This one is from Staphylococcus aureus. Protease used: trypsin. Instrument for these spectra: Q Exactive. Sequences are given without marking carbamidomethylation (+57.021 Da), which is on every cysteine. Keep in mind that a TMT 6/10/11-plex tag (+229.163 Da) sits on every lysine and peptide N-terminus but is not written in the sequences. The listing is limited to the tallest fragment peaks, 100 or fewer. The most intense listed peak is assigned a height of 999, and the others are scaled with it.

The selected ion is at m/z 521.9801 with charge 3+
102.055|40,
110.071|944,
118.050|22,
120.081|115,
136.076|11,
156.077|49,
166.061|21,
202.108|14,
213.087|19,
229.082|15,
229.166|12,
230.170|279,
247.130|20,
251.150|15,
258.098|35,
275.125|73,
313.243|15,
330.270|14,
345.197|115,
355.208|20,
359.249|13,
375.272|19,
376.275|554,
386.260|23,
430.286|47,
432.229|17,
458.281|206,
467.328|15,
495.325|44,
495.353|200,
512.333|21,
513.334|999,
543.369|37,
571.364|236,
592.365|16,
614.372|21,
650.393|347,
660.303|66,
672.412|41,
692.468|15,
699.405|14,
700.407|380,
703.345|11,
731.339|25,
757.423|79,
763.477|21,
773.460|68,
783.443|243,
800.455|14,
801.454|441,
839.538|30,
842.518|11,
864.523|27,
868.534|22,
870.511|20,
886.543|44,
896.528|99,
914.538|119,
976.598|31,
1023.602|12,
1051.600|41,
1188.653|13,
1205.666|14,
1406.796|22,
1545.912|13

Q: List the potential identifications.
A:
#1 DLIETIHHK [0.99]

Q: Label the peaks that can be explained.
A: y1 376.275, y2 513.334, y3 650.393, y4 763.477, y5 864.523, b1 345.197, b2 458.281, b3 571.364, b4 700.407, b5 801.454, b6 914.538, b7 1051.600, b8 1188.653, y1-NH3 359.249, y2-H2O 495.325, b5-H2O 783.443, b6-H2O 896.528, a2 430.286, a3 543.369, a4 672.412, a5 773.460, a6 886.543, a7 1023.602, internal HH-CO 247.130, internal IH 251.150, internal HH 275.125, Imm-E 102.055, Imm-H 110.071, tag ion 230.170